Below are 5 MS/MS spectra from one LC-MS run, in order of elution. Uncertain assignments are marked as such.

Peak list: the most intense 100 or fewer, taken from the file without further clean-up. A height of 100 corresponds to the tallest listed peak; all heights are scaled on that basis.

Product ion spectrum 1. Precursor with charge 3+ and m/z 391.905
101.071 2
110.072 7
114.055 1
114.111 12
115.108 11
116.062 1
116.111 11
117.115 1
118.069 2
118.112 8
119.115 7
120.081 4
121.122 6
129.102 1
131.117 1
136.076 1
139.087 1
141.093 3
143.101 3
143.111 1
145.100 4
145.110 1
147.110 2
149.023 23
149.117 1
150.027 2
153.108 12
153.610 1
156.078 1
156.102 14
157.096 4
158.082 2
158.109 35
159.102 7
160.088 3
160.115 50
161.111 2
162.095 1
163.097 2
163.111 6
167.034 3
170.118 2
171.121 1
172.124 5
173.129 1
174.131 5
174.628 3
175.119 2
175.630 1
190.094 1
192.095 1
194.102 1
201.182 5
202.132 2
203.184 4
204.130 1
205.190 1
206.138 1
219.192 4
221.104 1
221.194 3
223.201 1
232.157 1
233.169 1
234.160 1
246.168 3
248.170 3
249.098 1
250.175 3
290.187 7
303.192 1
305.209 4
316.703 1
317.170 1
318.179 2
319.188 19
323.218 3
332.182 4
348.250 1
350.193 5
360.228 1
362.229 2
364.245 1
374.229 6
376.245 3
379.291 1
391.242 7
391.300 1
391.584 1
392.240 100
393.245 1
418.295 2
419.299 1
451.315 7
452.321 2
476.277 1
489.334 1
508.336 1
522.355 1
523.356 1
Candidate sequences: no peptide assigned
Precursor neutral mass: 1172.693 Da

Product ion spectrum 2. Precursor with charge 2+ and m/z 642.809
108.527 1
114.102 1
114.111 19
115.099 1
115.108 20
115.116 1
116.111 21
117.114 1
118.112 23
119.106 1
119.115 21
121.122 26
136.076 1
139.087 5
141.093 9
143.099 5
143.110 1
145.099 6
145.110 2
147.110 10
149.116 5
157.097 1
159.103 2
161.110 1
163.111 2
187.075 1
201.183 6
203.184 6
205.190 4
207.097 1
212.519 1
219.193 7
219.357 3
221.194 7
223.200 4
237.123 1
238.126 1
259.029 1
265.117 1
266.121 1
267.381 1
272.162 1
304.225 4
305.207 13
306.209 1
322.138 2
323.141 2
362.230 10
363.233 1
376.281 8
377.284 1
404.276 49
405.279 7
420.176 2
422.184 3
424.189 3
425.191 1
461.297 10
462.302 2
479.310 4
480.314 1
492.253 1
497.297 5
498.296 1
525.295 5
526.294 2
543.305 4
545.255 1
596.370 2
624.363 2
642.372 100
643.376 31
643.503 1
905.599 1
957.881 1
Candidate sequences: unassigned
Precursor neutral mass: 1283.603 Da

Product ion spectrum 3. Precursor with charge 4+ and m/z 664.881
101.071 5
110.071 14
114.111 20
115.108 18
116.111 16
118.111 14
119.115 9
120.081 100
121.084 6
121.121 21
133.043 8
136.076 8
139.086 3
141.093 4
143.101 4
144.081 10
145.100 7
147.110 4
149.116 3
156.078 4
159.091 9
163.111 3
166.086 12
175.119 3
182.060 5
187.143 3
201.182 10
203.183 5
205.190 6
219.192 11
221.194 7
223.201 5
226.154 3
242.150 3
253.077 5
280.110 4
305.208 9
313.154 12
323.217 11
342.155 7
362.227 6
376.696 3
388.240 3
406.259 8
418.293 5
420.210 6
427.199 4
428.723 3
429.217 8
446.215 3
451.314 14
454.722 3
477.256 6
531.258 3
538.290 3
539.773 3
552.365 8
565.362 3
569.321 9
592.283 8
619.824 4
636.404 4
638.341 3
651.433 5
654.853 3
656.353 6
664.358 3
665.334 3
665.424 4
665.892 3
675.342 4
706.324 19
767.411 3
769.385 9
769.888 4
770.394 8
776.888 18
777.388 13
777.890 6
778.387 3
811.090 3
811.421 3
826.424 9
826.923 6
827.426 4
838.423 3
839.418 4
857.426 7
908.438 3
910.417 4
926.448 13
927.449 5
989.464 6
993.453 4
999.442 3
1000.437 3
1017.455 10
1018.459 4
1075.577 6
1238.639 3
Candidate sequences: {"(itraq8)-VGIHHIMTDEDVIQIVTK(itraq8)": "confident"}
Theoretical neutral mass: 2655.4879 Da
Precursor neutral mass: 2655.495 Da
Explained peaks: y1 451.314; y2 552.365; y3 651.433; b9²⁺ 654.853; b11²⁺ 776.888; b12²⁺ 826.424; immonium Q 101.071; immonium H 110.071; reporter ion 114.111; reporter ion 115.108; reporter ion 116.111; reporter ion 118.111; reporter ion 119.115; reporter ion 121.121; b11²⁺+i 777.388; b11²⁺+2i 777.890; b11²⁺+3i 778.387; b12²⁺+i 826.923; b12²⁺+2i 827.426

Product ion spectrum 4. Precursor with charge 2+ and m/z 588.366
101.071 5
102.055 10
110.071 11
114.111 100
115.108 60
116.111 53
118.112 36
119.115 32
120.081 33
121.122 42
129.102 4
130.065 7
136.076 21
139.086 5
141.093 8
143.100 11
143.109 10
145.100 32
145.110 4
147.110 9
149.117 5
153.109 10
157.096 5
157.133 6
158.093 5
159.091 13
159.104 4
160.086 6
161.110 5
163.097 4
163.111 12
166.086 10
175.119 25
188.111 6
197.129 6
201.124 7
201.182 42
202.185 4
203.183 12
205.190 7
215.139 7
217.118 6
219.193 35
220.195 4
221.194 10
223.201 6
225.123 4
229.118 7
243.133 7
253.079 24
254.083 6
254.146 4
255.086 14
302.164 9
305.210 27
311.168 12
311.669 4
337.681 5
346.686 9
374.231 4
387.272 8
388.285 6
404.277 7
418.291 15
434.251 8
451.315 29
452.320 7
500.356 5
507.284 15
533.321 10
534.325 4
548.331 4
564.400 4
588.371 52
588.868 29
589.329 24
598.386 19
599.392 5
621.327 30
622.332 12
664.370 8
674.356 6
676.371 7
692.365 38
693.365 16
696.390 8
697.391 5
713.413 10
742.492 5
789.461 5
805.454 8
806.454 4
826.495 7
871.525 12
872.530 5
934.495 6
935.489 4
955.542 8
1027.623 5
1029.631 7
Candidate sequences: {"(itraq8)-ELELVIR": "leaning"}
Precursor neutral mass: 1174.717 Da
Explained peaks: y1 175.119; y3 387.272; y4 500.356; y6 742.492; b1 434.251; b3 676.371; b4 789.461; y1-NH3 158.093; parent²⁺ 588.371; immonium E 102.055; tag ion 305.210; reporter ion 114.111; reporter ion 115.108; reporter ion 116.111; reporter ion 118.112; reporter ion 119.115; reporter ion 121.122; parent²⁺+i 588.868

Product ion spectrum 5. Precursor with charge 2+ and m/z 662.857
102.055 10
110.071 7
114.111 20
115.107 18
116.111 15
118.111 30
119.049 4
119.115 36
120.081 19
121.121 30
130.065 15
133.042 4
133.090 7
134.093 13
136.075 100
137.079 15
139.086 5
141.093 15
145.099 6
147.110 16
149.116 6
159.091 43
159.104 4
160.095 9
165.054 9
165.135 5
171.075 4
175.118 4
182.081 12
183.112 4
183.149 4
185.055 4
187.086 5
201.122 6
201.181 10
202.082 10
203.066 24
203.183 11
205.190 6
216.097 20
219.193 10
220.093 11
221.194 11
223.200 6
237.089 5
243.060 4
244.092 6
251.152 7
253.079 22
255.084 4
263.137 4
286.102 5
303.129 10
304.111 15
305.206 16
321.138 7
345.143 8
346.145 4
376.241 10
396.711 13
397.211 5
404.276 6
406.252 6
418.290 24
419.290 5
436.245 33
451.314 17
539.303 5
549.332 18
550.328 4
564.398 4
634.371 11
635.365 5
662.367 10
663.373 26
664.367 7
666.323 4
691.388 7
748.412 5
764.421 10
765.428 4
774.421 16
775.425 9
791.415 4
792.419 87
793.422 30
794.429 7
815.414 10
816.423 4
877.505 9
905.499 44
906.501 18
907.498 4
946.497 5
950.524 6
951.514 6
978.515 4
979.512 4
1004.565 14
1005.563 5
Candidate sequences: no reliable match
Precursor neutral mass: 1323.699 Da

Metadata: Organism(s): Penaeus vannamei. Protease: trypsin. Data were collected on Q Exactive HF.